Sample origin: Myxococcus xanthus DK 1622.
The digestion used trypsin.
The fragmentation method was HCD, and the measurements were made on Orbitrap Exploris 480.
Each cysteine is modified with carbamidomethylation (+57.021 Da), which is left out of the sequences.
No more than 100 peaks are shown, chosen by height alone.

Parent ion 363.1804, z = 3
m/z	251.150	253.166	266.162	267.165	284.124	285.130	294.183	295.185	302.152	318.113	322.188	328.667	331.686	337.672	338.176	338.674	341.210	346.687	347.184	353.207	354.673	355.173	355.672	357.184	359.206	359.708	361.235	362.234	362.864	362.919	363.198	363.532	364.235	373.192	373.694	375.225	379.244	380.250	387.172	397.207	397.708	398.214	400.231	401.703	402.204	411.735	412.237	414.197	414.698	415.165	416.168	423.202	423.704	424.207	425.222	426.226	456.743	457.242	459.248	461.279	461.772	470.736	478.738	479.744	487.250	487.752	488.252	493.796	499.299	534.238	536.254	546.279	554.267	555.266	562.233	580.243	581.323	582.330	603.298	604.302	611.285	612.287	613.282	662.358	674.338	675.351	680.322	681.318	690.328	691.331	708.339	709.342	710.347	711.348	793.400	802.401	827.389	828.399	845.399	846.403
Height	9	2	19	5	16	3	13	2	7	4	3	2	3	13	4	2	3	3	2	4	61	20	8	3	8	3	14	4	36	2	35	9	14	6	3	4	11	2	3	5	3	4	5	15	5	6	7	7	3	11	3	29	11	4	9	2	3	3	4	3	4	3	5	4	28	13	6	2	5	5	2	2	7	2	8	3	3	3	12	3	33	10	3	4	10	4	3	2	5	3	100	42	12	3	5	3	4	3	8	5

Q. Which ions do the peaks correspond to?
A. y2 +FR 322.188, y3 +H 459.248, y4 +S 546.279, y5 +G 603.298, y5²⁺ 302.152, y6 +A 674.338, y6²⁺ 337.672, y7²⁺ +A 373.192, y8 +G 802.401, y8²⁺ 401.703, b5 414.197, y6-H2O²⁺ 328.667, b8-H2O 611.285, y6²⁺ isotope 338.176, y6²⁺ 2nd isotope 338.674, y7²⁺ isotope 373.694, y8²⁺ isotope 402.204, y5 isotope 604.302, b8-H2O isotope 612.287

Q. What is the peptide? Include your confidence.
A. GDLGAAGSHFR
Probability: 0.99
Apparently also in the isolation window: IKHPGEMFK (3+, m/z 362.86): y2 294.183, b3 379.244, y3 425.222, y4 554.267, b6 662.358, y6 708.339, b7 793.400, y7 845.399